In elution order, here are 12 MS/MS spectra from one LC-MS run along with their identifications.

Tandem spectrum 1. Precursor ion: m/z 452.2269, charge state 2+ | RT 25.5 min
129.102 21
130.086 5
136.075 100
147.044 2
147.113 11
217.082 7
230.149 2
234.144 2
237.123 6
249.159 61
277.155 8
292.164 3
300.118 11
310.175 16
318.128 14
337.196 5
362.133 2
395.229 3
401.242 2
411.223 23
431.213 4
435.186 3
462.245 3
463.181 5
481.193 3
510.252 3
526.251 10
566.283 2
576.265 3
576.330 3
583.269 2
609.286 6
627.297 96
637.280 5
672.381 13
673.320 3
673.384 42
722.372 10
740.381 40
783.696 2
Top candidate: YLTDTYK, probability 99%
Peaks accounted for:
129.102 → y1-18
130.086 → y1-17
136.075 → Y immonium
147.113 → y1
217.082 → int. TD
249.159 → a2
277.155 → b2
292.164 → y2-18
300.118 → int. TDT-18
310.175 → y2
318.128 → int. TDT
411.223 → y3
431.213 → int. LTDT
481.193 → int. TDTY
526.251 → y4
576.265 → b5-18
609.286 → y5-18
627.297 → y5
722.372 → y6-18
740.381 → y6

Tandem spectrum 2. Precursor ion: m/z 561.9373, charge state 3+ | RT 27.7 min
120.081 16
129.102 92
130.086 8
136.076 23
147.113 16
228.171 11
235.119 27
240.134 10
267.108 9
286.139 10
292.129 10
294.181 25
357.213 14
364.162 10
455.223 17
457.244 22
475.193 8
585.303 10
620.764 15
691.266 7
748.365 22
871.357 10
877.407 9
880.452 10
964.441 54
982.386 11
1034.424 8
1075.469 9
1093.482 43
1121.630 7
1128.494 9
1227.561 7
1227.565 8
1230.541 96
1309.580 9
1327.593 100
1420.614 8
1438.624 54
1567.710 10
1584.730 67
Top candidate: VKEPHESEYQYFK, probability 99%
Peaks accounted for:
120.081 → F immonium
129.102 → y1-18
130.086 → y1-17
136.076 → Y immonium
147.113 → y1
228.171 → b2
235.119 → int. PH
267.108 → int. HE
292.129 → int. YQ
294.181 → y2
357.213 → b3
364.162 → int. EPH
457.244 → y3
585.303 → y4
748.365 → y5
877.407 → y6
964.441 → y7
1075.469 → y8-18
1093.482 → y8
1227.565 → b10
1230.541 → y9
1309.580 → y10-18
1327.593 → y10
1438.624 → y11-18
1567.710 → y12-17
1584.730 → y12

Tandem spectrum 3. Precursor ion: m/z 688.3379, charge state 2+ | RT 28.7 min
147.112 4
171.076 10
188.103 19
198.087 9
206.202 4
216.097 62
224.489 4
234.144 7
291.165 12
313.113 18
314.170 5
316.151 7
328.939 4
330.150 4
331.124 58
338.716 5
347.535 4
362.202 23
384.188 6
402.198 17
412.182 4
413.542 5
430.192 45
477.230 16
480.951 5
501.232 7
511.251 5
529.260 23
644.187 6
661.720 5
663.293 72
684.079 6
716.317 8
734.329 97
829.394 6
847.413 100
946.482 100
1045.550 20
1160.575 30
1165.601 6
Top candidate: NTDVVIAGEDAGSK, probability 99%
Peaks accounted for:
147.112 → y1
188.103 → a2
198.087 → b2-18
216.097 → b2
234.144 → y2
291.165 → y3
313.113 → b3-18
314.170 → int. DVV
316.151 → int. TDV
331.124 → b3
362.202 → y4
402.198 → a4
412.182 → b4-18
430.192 → b4
477.230 → y5
511.251 → b5-18
529.260 → b5
663.293 → y7
716.317 → y8-18
734.329 → y8
847.413 → y9
946.482 → y10
1045.550 → y11
1160.575 → y12

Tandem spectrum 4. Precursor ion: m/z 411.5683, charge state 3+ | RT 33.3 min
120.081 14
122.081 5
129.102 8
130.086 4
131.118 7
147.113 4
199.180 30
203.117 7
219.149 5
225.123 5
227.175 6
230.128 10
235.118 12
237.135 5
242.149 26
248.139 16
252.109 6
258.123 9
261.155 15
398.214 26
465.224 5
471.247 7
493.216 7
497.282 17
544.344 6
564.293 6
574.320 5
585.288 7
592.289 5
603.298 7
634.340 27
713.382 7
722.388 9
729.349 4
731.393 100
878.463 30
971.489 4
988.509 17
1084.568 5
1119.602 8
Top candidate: LLQFPHVHNK, probability 99%
Peaks accounted for:
120.081 → F immonium
129.102 → y1-18
130.086 → y1-17
147.113 → y1
199.180 → a2
227.175 → b2
235.118 → int. PH
237.135 → int. HV
242.149 → int. LQ
252.109 → int. HN
261.155 → y2
398.214 → y3
471.247 → int. PHVH
497.282 → y4
585.288 → int. PHVHN
634.340 → y5
731.393 → y6
878.463 → y7
1119.602 → y9

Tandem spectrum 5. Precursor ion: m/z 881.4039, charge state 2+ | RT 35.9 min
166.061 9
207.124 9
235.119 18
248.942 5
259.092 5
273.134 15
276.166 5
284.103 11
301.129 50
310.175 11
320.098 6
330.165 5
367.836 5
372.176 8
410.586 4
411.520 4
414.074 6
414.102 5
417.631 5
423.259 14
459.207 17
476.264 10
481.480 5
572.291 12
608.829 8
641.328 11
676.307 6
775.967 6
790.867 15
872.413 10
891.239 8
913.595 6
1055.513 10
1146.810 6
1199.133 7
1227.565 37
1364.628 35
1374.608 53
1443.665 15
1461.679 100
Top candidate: YHPHGDSSIYEAMVR, probability 90%
Peaks accounted for:
207.124 → int. HP-28
235.119 → int. HP
273.134 → a2
301.129 → b2
372.176 → int. HPH
476.264 → y4
790.867 → y14-18^2
1055.513 → y9
1227.565 → y11
1364.628 → y12
1443.665 → y13-18
1461.679 → y13

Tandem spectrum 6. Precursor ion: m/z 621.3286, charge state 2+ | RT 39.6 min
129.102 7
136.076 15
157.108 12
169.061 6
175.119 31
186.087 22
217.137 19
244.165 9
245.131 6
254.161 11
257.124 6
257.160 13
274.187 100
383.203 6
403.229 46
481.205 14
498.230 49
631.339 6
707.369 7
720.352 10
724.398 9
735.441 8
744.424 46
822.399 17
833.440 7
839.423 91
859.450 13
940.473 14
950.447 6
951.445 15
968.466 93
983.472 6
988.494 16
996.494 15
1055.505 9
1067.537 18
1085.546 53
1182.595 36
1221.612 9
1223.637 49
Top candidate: RPEDIIDEVR, probability 99%
Peaks accounted for:
157.108 → y1-18
175.119 → y1
254.161 → b2
257.160 → y2-17
274.187 → y2
383.203 → b3
403.229 → y3
481.205 → b4-17
498.230 → b4
631.339 → y5
707.369 → b6-17
724.398 → b6
744.424 → y6
822.399 → b7-17
839.423 → b7
859.450 → y7
940.473 → a8
950.447 → b8-18
951.445 → b8-17
968.466 → b8
988.494 → y8
1067.537 → b9
1085.546 → y9

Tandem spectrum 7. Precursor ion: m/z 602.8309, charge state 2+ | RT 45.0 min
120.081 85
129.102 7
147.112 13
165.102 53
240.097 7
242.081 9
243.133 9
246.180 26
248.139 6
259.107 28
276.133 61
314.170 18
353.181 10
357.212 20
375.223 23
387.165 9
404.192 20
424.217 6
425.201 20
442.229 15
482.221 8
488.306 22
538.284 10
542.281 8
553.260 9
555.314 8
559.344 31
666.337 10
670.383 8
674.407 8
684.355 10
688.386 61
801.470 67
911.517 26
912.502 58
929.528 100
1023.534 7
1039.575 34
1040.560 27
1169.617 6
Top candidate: FQQIEAIEVK, probability 99%
Peaks accounted for:
120.081 → F immonium
129.102 → y1-18
147.112 → y1
243.133 → int. IE
246.180 → y2
248.139 → a2
259.107 → b2-17
276.133 → b2
314.170 → int. IEA
357.212 → y3-18
375.223 → y3
387.165 → b3-17
404.192 → b3
442.229 → int. QIEA
488.306 → y4
559.344 → y5
688.386 → y6
801.470 → y7
911.517 → y8-18
912.502 → y8-17
929.528 → y8
1039.575 → y9-18

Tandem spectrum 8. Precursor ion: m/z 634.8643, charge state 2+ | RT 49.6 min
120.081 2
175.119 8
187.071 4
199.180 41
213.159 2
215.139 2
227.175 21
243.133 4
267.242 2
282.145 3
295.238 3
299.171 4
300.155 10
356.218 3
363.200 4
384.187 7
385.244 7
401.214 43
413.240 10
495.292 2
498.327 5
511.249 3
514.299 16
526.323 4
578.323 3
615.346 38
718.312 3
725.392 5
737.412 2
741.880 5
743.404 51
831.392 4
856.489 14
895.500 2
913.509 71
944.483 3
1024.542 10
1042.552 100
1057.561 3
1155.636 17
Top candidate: ILEGLQTLPER, probability 99%
Peaks accounted for:
175.119 → y1
187.071 → int. EG
199.180 → a2
215.139 → int. TL
227.175 → b2
243.133 → int. LE
282.145 → int. LEG-18
299.171 → y5-18^2
300.155 → int. LEG
356.218 → b3
363.200 → y6-18^2
384.187 → y3-17
385.244 → a4
401.214 → y3
413.240 → b4
498.327 → a5
514.299 → y4
526.323 → b5
578.323 → y10^2
615.346 → y5
725.392 → y6-18
737.412 → b7-18
743.404 → y6
856.489 → y7
895.500 → y8-18
913.509 → y8
1024.542 → y9-18
1042.552 → y9
1155.636 → y10

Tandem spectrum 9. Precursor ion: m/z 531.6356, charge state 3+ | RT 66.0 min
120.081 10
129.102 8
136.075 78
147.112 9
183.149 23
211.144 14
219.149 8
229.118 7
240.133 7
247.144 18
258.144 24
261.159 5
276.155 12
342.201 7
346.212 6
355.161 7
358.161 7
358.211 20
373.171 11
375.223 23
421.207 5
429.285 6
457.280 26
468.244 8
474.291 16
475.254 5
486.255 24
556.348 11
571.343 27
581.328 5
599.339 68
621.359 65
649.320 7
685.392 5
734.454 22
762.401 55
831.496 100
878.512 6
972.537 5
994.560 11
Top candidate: KEDLIYPIFVVEK, probability 99%
Peaks accounted for:
120.081 → F immonium
129.102 → y1-18
136.075 → Y immonium
147.112 → y1
183.149 → int. PI-28
211.144 → int. PI
219.149 → int. FV-28
229.118 → int. DL
240.133 → b2-18
247.144 → int. FV
258.144 → b2
261.159 → int. IF
276.155 → y2
342.201 → int. DLI
346.212 → int. FVV
355.161 → b3-18
358.161 → int. EDL
358.211 → int. PIF
373.171 → b3
375.223 → y3
457.280 → int. PIFV
468.244 → b4-18
474.291 → y4
475.254 → int. FVVE
486.255 → b4
556.348 → int. PIFVV
571.343 → a5
581.328 → b5-18
599.339 → b5
621.359 → y5
685.392 → int. PIFVVE
762.401 → b6
831.496 → y7
972.537 → b8
994.560 → y8

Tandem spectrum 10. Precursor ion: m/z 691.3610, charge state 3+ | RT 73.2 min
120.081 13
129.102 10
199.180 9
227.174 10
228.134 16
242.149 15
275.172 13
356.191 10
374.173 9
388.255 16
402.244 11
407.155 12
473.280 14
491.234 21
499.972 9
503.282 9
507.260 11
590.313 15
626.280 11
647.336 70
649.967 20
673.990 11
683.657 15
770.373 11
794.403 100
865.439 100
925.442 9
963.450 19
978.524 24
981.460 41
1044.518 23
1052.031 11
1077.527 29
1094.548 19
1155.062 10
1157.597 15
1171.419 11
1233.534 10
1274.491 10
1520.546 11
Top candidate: QINPLDNEGLLAFGSDLQK, probability 99%
Peaks accounted for:
120.081 → F immonium
129.102 → y1-18
199.180 → int. LL-28
227.174 → int. LL
228.134 → int. IN
242.149 → b2
275.172 → y2
356.191 → b3
388.255 → y3
407.155 → int. FGSD
503.282 → y4
590.313 → y5
626.280 → int. PLDNEG
647.336 → y6
794.403 → y7
865.439 → y8
963.450 → b9-18
978.524 → y9
981.460 → b9
1077.527 → b10-17
1094.548 → b10

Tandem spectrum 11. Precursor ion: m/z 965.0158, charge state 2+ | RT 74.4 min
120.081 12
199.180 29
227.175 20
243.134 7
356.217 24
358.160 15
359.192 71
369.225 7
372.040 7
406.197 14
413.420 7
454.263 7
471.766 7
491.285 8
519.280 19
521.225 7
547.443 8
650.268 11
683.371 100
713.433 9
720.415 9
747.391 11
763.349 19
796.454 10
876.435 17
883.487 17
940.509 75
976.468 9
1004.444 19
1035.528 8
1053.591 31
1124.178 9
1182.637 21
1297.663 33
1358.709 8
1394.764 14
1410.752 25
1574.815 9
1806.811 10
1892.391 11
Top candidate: IIEYLDELGSLPNLPDK, probability 99%
Peaks accounted for:
199.180 → a2
227.175 → b2
243.134 → int. IE
356.217 → b3
358.160 → int. LDE
359.192 → y3
406.197 → int. IEY
454.263 → y4-18
491.285 → a4
519.280 → b4
521.225 → int. EYLD
683.371 → y6
747.391 → b6
796.454 → y7
876.435 → b7
883.487 → y8
940.509 → y9
1053.591 → y10
1182.637 → y11
1297.663 → y12
1410.752 → y13

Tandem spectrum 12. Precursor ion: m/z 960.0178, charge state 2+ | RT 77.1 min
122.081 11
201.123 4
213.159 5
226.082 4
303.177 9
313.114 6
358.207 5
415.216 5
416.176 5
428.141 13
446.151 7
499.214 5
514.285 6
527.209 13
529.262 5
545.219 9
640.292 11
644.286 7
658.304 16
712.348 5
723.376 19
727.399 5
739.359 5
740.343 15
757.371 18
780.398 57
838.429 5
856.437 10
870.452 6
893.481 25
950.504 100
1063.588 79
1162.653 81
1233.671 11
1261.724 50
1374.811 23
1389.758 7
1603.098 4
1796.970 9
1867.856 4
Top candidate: ENSDVLVVIGIGGSYLGAR, probability 99%
Peaks accounted for:
213.159 → int. VL
226.082 → b2-18
303.177 → y3
313.114 → b3-18
415.216 → int. SDVL
416.176 → int. NSDV
428.141 → b4-18
446.151 → b4
527.209 → b5-18
545.219 → b5
640.292 → b6-18
658.304 → b6
723.376 → y7
739.359 → b7-18
740.343 → b7-17
757.371 → b7
780.398 → y8
838.429 → b8-18
856.437 → b8
893.481 → y9
950.504 → y10
1063.588 → y11
1162.653 → y12
1261.724 → y13
1374.811 → y14

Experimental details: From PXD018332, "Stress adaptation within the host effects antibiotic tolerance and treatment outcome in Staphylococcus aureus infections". The sample material stems from Staphylococcus aureus. The study asks how host-mediated stress (acidic pH, neutrophils, murine abscesses) and antibiotic treatment promote antibiotic-tolerant persisters in Staphylococcus aureus. Proteomics of insoluble protein fractions was used to link protein aggregation with dormancy and regrowth. Experimental condition: extract: insoluble protein fraction, trypsin digest. Digestion of the proteins employed trypsin. Data were collected on Q Exactive.